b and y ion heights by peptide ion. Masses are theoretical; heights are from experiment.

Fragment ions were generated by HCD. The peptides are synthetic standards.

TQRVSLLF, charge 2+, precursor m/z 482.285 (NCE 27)
- 166.0863|67 (y1)
- 230.1135|2 (b2)
- 279.1703|21 (y2)
- 286.6612|2 (b5^2)
- 343.2032|9 (b6^2)
- 386.2146|2 (b3)
- 399.7452|5 (b7^2)
- 485.2831|3 (b4)
- 572.3151|10 (b5)
- 685.3992|100 (b6)
- 734.4559|5 (y6)
- 798.4832|75 (b7)

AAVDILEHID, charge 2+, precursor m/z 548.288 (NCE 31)
- 134.0448|2 (y1)
- 143.0815|63 (b2)
- 242.1499|21 (b3)
- 247.1288|6 (y2)
- 357.1768|34 (b4)
- 370.2029|7 (y6^2)
- 384.1878|61 (y3)
- 470.2609|10 (b5)
- 477.2505|6 (y8^2)
- 513.2303|35 (y4)
- 583.3450|2 (b6)
- 626.3144|60 (y5)
- 712.3876|3 (b7)
- 739.3985|47 (y6)
- 849.4465|5 (b8)
- 854.4254|100 (y7)
- 953.4938|36 (y8)
- 1024.5310|6 (y9)

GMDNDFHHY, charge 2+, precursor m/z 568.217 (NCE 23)
- 182.0812|10 (y1)
- 189.0692|35 (b2)
- 304.0962|22 (b3)
- 319.1401|21 (y2)
- 416.6723|22 (y6^2)
- 418.1391|5 (b4)
- 456.1990|22 (y3)
- 474.1858|84 (y7^2)
- 477.6798|20 (b8^2)
- 533.1660|13 (b5)
- 539.7060|34 (y8^2)
- 603.2674|30 (y4)
- 680.2344|4 (b6)
- 718.2944|22 (y5)
- 817.2933|8 (b7)
- 832.3373|34 (y6)
- 947.3642|100 (y7)
- 954.3523|8 (b8)

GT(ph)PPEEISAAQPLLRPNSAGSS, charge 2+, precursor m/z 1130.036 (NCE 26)
- 619.2682|8 (y7)
- 775.3693|11 (y8)
- 804.3175|1 (b7)
- 888.4534|4 (y9)
- 962.4922|1 (y19^2)
- 1001.5374|1 (y10)
- 1005.4882|2 (b19^2)
- 1011.0186|100 (y20^2)
- 1033.4238|2 (b10)
- 1033.9990|1 (b20^2)
- 1077.5150|2 (b21^2)
- 1098.5902|33 (y11)
- 1161.4824|6 (b11)
- 1226.6488|8 (y12)
- 1297.6859|9 (y13)
- 1368.7230|5 (y14)
- 1455.7550|17 (y15)
- 1568.8391|4 (y16)
- 1640.8043|2 (b15)
- 1697.8817|2 (y17)
- 1923.9771|2 (y19)

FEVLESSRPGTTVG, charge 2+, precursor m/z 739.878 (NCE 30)
- 175.1077|4 (y2)
- 277.1183|100 (b2)
- 376.1867|45 (b3)
- 489.2708|5 (b4)
- 531.2773|19 (y6)
- 618.3134|3 (b5)
- 687.3784|9 (y7)
- 774.4105|17 (y8)
- 861.4424|49 (y9)
- 948.4785|18 (b8)
- 990.4850|58 (y10)
- 1103.5691|49 (y11)
- 1202.6376|24 (y12)
- 1304.6481|4 (b12)
- 1331.6802|3 (y13)

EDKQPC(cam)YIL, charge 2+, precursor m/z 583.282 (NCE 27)
- 132.1019|42 (y1)
- 245.0768|9 (b2)
- 245.1860|49 (y2)
- 379.6605|11 (b6^2)
- 461.1922|35 (b7^2)
- 501.2303|30 (b4)
- 517.7342|10 (b8^2)
- 665.3327|27 (y5)
- 758.3138|29 (b6)
- 921.3771|100 (b7)

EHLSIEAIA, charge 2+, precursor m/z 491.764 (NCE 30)
- 203.1390|14 (y2)
- 267.1088|8 (b2)
- 355.1794|7 (b6^2)
- 380.1928|14 (b3)
- 390.6980|5 (b7^2)
- 467.2249|9 (b4)
- 580.3090|9 (b5)
- 709.3515|39 (b6)
- 780.3887|100 (b7)
- 893.4727|4 (b8)